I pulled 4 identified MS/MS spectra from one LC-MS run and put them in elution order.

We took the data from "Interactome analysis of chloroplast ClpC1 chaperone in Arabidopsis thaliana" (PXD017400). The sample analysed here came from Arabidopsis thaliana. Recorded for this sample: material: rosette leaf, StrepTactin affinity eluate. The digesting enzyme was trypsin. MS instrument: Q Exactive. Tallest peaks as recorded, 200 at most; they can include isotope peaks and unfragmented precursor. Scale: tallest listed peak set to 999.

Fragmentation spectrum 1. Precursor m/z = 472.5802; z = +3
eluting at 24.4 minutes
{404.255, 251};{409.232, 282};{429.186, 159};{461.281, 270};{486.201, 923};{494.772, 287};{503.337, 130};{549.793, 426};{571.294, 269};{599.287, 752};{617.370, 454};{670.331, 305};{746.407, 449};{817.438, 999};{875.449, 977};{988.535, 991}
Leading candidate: M(ox)GIE(-h2o)GIAENVKEK
Chance of being right: 0.85
Competing matches: none
Fragment ions: y_3 = 404.255, y_5 = 617.370, y_6 = 746.407, y_7 = 817.438, y_7 2+ = 409.232, y_10 2+ = 549.793, b_4 = 429.186, b_5 = 486.201, b_6 = 599.287, b_7 = 670.331, a_6 = 571.294

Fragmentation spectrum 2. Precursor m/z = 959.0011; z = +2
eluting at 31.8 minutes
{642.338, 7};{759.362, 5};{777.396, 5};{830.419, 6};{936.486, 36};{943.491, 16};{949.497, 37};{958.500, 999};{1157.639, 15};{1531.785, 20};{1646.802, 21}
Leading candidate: IRDSSAETLLSTPWPSR picked at isotope +1
Chance of being right: 0.90
Competing matches: none
Fragment ions: y_5 = 642.338, y_7 = 830.419, y_8 = 943.491, y_10 = 1157.639, y_14 = 1531.785, y_15 = 1646.802, b_7 = 759.362, precursor-H2O 2+ = 949.497, precursor 2+ = 958.500

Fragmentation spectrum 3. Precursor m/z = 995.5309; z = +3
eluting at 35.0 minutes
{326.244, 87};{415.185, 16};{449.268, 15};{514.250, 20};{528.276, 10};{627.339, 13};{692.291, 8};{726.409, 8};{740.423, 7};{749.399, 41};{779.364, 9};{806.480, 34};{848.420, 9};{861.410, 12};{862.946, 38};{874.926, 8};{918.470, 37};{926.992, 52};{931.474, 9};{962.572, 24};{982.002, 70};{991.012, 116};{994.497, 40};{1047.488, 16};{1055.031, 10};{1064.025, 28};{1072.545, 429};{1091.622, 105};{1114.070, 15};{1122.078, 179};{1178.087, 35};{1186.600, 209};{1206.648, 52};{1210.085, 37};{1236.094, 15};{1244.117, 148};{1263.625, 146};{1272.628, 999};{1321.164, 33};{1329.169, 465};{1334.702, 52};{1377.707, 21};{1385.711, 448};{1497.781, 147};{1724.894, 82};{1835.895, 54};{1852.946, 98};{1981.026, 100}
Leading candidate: LVLLGDEVYQQNIYQDERPFISSKK picked at isotope +2
Chance of being right: 0.99
Competing matches: none
Fragment ions: y_4 = 449.268, y_7 = 806.480, y_8 = 962.572, y_9 = 1091.622, y_10 = 1206.648, y_11 = 1334.702, y_12 = 1497.781, y_12 2+ = 749.399, y_14 = 1724.894, y_14 2+ = 862.946, y_15 = 1852.946, y_15 2+ = 926.992, y_16 = 1981.026, y_16 2+ = 991.012, y_17 2+ = 1072.545, y_18 2+ = 1122.078, y_19 2+ = 1186.600, y_20 2+ = 1244.117, y_21 2+ = 1272.628, y_22 2+ = 1329.169, y_23 2+ = 1385.711, b_3 = 326.244, b_7 = 740.423, y_15-NH3 2+ = 918.470, y_16-H2O 2+ = 982.002, y_17-NH3 2+ = 1064.025, y_19-NH3 2+ = 1178.087, y_21-H2O 2+ = 1263.625, LGDE internal = 415.185

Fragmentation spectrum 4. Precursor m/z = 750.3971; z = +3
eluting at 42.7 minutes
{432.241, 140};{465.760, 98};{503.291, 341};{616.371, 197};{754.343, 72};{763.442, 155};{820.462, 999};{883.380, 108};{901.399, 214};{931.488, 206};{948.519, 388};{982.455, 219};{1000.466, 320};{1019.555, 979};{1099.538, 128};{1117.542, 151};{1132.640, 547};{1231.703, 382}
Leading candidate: DLAGDGTTTSVVLAQGFIAEGVK
Chance of being right: 0.90
Competing matches: none
Cleavage: one end was not made by the enzyme
Fragment ions: y_4 = 432.241, y_5 = 503.291, y_6 = 616.371, y_7 = 763.442, y_8 = 820.462, y_9 = 948.519, y_10 = 1019.555, y_11 = 1132.640, y_12 = 1231.703, b_12 = 1117.542, y_9-NH3 = 931.488, y_9-H2O 2+ = 465.760, b_10-H2O = 901.399, b_11-H2O = 1000.466, b_12-H2O = 1099.538